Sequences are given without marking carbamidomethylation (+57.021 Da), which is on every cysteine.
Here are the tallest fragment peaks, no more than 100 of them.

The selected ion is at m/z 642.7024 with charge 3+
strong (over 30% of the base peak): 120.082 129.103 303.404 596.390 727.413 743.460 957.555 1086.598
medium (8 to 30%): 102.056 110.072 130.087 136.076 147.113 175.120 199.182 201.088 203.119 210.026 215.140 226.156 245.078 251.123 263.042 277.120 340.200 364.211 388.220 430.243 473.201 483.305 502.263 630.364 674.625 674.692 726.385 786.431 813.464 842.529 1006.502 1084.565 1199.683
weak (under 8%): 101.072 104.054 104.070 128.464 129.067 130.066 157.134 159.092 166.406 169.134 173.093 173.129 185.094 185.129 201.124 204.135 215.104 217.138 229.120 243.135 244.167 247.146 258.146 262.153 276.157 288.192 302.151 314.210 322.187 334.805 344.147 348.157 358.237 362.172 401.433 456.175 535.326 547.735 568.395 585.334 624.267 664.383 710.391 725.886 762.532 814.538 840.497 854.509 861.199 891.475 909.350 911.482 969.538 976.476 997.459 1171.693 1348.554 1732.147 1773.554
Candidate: LRGGVIFVDEIPKNPSGK - 0.99
PTMs: none; Molecular formula: C87H144N24O25; Backbone bonds with an ion: 12 of 17; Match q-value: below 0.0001; Protein match: Luciferin 4-monooxygenase (Dmel\CG6178, Q9VCC6); Position in protein: 510-527; Neutral mass: 1925.085 Da
Ion assignments: 102.056 E immonium; 120.082 F immonium; 129.103 y1-H2O; 130.087 y1-NH3; 147.113 y1; 185.094 internal PS; 204.135 y2; 215.104 internal VD; 215.140 internal EI-CO; 226.156 internal PK; 243.135 internal EI; 245.078 internal DE; 247.146 internal FV; 340.200 internal PKN; 344.147 internal VDE; 362.172 internal FVD; 364.211 y7++; 388.220 y4; 483.305 b5; 502.263 y5; 568.395 a6; 596.390 b6; 630.364 y6; 710.391 y7-NH3; 727.413 y7; 743.460 b7; 814.538 a8; 840.497 y8; 842.529 b8; 957.555 b9; 969.538 y9; 1084.565 y10; 1086.598 b10; 1171.693 a11; 1199.683 b11

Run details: Material from Drosophila melanogaster was analysed. The protein sample was treated with trypsin for digestion. Fragmented using HCD.